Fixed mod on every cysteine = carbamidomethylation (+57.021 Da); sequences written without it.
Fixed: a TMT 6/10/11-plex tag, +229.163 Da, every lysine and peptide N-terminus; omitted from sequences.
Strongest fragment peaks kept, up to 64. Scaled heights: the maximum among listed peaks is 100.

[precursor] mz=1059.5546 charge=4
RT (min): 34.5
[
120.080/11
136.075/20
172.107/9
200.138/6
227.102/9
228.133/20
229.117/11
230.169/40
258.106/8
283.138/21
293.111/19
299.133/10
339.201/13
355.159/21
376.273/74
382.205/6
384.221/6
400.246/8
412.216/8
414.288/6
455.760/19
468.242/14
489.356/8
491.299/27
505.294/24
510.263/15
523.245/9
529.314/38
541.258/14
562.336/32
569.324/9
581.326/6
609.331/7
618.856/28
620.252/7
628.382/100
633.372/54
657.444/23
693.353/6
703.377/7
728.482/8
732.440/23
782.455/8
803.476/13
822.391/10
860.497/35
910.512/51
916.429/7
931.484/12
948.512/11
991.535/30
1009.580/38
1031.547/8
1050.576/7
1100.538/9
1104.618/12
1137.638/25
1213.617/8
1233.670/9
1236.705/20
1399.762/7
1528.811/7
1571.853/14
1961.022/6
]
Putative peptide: AIDVPGQVQVYELQPSNLEPEQPLQEIMGAVAADK
Estimated confidence: high, 99%
Could also be: nothing close
Mods: only the fixed ones; Molecular formula: C182[13C]8H306N44[15N]2O60S; Theoretical neutral mass: 4234.2237 Da; Bonds covered: 21 of 34; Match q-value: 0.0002; Measured neutral mass: 4234.189 Da; Order taken from the database: A1-I2, P5-G6, L13-Q22, P23-Q25
Matched peaks:
* 136.08 = immonium Y
* 200.14 = QV-CO internal
* 227.10 = EP internal
* 228.13 = QV internal
* 229.12 = ID internal
* 230.17 = whole tag
* 258.11 = EQ internal
* 283.14 = PGQ internal
* 293.11 = YE internal
* 299.13 = PSN internal
* 339.20 = LQP internal
* 355.16 = PEQ internal
* 376.27 = y1
* 382.21 = VPGQ internal
* 412.22 = PSNL internal
* 414.29 = b2
* 468.24 = ELQP internal
* 491.30 = y2
* 510.26 = PGQVQ internal
* 529.31 = b3
* 541.26 = PSNLE internal
* 562.34 = y3
* 581.33 = PLQEI internal
* 609.33 = PGQVQV internal
* 628.38 = b4
* 633.37 = y4
* 693.35 = PEQPLQ internal
* 732.44 = y5
* 782.46 = b6
* 803.48 = y6
* 860.50 = y7
* 910.51 = b7
* 991.54 = y8
* 1009.58 = b8
* 1104.62 = y9
* 1137.64 = b9
* 1233.67 = y10
* 1236.71 = b10
* 1399.76 = b11
* 1528.81 = b12
* 1571.85 = y13

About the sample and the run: They suggest casein labelled with tandem mass tags (TMT) and measured in four runs, possibly as a method or standard test. Protein cleavage by trypsin. The spectra were recorded with HCD fragmentation.